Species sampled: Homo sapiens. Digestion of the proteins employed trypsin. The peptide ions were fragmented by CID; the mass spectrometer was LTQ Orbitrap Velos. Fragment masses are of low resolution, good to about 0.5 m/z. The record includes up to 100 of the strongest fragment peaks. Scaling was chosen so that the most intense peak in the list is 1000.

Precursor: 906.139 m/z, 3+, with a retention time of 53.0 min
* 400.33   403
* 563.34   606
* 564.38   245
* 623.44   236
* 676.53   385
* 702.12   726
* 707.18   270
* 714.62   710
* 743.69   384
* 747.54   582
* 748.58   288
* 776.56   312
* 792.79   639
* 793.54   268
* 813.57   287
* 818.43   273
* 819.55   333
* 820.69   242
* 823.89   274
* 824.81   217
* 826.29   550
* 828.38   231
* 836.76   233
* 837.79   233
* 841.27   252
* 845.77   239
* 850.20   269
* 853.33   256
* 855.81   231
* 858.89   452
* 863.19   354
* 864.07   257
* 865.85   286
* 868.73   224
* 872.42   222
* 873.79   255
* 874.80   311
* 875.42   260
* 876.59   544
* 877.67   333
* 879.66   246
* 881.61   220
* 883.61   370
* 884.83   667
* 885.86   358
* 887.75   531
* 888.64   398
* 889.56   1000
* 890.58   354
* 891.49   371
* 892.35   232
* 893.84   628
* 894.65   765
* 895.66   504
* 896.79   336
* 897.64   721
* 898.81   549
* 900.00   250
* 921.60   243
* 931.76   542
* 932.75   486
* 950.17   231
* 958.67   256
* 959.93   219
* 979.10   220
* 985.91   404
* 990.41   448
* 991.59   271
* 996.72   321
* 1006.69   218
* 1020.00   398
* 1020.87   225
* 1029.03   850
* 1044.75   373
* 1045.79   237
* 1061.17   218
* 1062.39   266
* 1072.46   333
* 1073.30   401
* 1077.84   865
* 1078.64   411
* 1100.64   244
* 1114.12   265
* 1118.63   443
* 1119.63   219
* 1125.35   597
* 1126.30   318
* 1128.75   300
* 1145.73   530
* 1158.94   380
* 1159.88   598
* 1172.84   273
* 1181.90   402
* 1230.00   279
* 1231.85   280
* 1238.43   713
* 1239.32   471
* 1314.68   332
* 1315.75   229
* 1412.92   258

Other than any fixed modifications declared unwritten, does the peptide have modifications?
Yes. Mods: acetylation on the N-terminus.

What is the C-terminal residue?
Residue: arginine (R).

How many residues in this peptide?
Peptide length = 22 residues.

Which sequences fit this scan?
[Acetyl]-TQEYDNKRPVLVLQNEALYPQR
Probability: 99%
Also possible: none in contention

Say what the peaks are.
400.33 is y3 +PQR; 563.34 is y4 +Y; 676.53 is y5 +L; 747.54 is y6 +A; 876.59 is y7 +E; 990.41 is y8 +N; 1118.63 is y9 +Q; 1231.85 is y10 +L; 1020.00 is y17 2+; 1158.94 is y19 2+ +YD; 858.89 is y21 3+ +QE; 793.54 is b6; 921.60 is b7 +K; 743.69 is b12 2+; 985.91 is b16 2+; 1100.64 is y9-H2O; 748.58 is y6 iso1; 877.67 is y7 iso1; 991.59 is y8 iso1; 1119.63 is y9 iso1

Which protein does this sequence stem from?
Grainyhead-like protein 1 homolog (GRHL1, Q9NZI5), residues 2 to 23.